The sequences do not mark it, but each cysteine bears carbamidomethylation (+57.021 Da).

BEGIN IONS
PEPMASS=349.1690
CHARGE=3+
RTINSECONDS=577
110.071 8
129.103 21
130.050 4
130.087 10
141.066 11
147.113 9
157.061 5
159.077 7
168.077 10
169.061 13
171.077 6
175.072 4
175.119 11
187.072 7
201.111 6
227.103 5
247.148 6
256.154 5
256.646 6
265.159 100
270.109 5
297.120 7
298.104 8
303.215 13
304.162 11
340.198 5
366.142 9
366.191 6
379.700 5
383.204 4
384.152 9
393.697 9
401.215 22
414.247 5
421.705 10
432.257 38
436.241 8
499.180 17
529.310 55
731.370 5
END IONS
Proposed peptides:
  QGESDPERK [0.99]
PTMs: none; Explained intensity: 73%; Cleavages seen: 5 of 8; Organism: Homo sapiens
Assigned peaks: 129.103 -> y1-H2O, 130.087 -> y1-NH3, 147.113 -> y1, 159.077 -> GE-CO internal, 168.077 -> b2-H2O, 169.061 -> b2-NH3, 187.072 -> GE internal, 227.103 -> PE internal, 256.154 -> y4-H2O++, 256.646 -> y4-NH3++, 265.159 -> y4++, 297.120 -> b3-H2O, 298.104 -> b3-NH3, 303.215 -> y2, 366.191 -> y6++, 383.204 -> PER internal, 384.152 -> b4-H2O, 414.247 -> y3-H2O, 421.705 -> y7-H2O++, 432.257 -> y3, 499.180 -> b5-H2O, 529.310 -> y4, 731.370 -> y6

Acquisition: Species: Homo sapiens. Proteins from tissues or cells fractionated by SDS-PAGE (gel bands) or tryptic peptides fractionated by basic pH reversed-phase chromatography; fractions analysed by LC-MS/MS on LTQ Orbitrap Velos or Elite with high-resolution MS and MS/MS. Recorded for this sample: clinical group: histologically normal; time: adult; material: retina; extract: SDS-PAGE gel protein fractionation; method: gel fractionation, LTQ Orbitrap Elite; fraction: 08. Digestion: trypsin. Fragmentation = HCD.